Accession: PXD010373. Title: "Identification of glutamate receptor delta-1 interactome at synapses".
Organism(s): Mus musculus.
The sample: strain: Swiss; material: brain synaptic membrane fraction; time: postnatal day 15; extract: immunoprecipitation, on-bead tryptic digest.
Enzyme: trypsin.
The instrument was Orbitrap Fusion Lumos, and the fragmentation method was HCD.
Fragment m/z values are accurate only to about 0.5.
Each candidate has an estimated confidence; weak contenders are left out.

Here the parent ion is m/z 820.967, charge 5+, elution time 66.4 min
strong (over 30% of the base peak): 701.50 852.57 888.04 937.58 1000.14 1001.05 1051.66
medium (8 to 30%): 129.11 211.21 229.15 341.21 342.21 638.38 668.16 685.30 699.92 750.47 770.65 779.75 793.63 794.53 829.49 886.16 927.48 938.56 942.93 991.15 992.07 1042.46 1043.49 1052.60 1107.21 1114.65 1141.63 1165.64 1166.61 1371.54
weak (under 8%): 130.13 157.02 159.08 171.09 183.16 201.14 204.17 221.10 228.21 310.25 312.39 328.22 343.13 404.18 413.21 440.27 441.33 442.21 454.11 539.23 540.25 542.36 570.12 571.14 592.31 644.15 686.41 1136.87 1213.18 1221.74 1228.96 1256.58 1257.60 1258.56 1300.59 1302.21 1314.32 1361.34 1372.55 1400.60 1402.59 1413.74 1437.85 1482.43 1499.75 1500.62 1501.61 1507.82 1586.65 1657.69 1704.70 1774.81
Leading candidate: VGAKGPQQDSDSDDGEALGGNPMVAGFQDDVDIEDQTHGK via the M+1 peak
Estimated confidence: 99%
Elemental formula: C168H259N49O69S
Monoisotopic mass: 4098.7985 Da
Protein: Rab-like protein 6 (Rabl6, Q5U3K5)
Protein's organism: Mus musculus
Measured neutral mass: 4099.799 Da (M+1 peak)
Order not shown by the fragments: V1-G2, K4-G5, P6-Q7, Q8-D9, S10-D11, S12-D14, G15-E16, P22-M23, G26-F27, I33-E34, Q36-T37, G39-K40
Peaks accounted for:
- 129.11: a2 or y1-H2O
- 157.02: b2
- 171.09: y3^2+
- 204.17: y2
- 228.21: b3
- 328.22: a4
- 341.21: y3
- 413.21: b5
- 441.33: b9^2+
- 542.36: b11^2+
- 570.12: y5
- 638.38: b7
- 668.16: y6-NH3
- 685.30: y6
- 750.47: y13^2+
- 829.49: b17^2+
- 852.57: y15^2+
- 886.16: b18^2+
- 888.04: y16^2+
- 927.48: y8
- 937.58: y17^2+
- 942.93: b20^2+
- 991.15: b21-H2O^2+
- 1000.14: b21^2+
- 1042.46: y9
- 1043.49: y9 isotope
- 1051.66: y19^2+
- 1136.87: y21^2+
- 1141.63: y10
- 1165.64: y22^2+
- 1213.18: y23-H2O^2+
- 1256.58: y11
- 1371.54: y12
- 1372.55: y12 isotope
- 1400.60: b14
- 1413.74: b29-H2O^2+
- 1499.75: y13
- 1586.65: b16
- 1657.69: b17
- 1774.81: y16